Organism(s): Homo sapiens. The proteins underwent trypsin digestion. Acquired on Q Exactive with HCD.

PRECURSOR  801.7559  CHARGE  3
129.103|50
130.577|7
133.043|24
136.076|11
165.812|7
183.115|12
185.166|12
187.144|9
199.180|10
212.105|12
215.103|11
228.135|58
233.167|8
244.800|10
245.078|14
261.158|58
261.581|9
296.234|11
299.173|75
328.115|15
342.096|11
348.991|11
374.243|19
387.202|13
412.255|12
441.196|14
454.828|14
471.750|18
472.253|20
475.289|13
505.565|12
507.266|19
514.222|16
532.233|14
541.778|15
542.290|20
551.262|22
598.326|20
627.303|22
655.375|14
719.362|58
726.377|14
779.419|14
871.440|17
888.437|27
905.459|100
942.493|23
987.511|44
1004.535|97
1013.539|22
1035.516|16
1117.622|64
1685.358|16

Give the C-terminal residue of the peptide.
Asparagine, N.

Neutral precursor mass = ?
That works out to 2402.246 Da: (m/z − 1.00728) × 3.

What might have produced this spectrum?
INALTAASEAAC(+57.02)LIVSVDETIKN
Confidence: firm, 99%

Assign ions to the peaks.
133.043 = imm. C(cam), 215.103 = internal-VD, 228.135 = b2, 245.078 = internal-DE, 261.158 = y2, 299.173 = b3, 374.243 = y3, 412.255 = b4, 475.289 = y4, 655.375 = b7, 719.362 = y6, 871.440 = b9, 888.437 = y8-17, 905.459 = y8, 942.493 = b10, 987.511 = y9-17, 1004.535 = y9, 1013.539 = b11, 1117.622 = y10

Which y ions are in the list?
y2, y3, y4, y6, y8, y9 and y10.